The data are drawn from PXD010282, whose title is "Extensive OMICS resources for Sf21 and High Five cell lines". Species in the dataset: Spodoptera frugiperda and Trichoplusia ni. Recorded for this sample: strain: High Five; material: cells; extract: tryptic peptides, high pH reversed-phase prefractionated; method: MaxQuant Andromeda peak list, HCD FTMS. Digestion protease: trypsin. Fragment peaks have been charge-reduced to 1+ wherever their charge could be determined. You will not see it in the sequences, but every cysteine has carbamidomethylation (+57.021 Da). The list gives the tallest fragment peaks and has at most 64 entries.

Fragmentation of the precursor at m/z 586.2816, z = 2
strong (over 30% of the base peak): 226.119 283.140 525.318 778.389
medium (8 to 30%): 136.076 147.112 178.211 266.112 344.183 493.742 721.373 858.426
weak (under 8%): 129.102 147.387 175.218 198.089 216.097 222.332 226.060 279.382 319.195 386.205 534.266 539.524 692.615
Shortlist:
* [-17.0265]-QGPQPFMQQK	highly likely, 90%
Elemental formula: C52H78N14O15S; Precursor error: -0.5 ppm; Explained intensity: 51%; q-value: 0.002; Protein match: BAG domain-containing protein Samui isoform X1 (LOC113494748, A0A7E5VL35); Taxon: Trichoplusia ni; Neutral mass: 1170.549 Da
Peak annotations: 147.112 is y1+ +K, 534.266 is y4+ +MQQ, 778.389 is y6+ +PF, 266.112 is b3+ +[-17.0265]-QGP, 129.102 is y1-H2O+, 386.205 is y3-NH3+, 493.742 is y8-NH3++, 283.140 is internal GPQ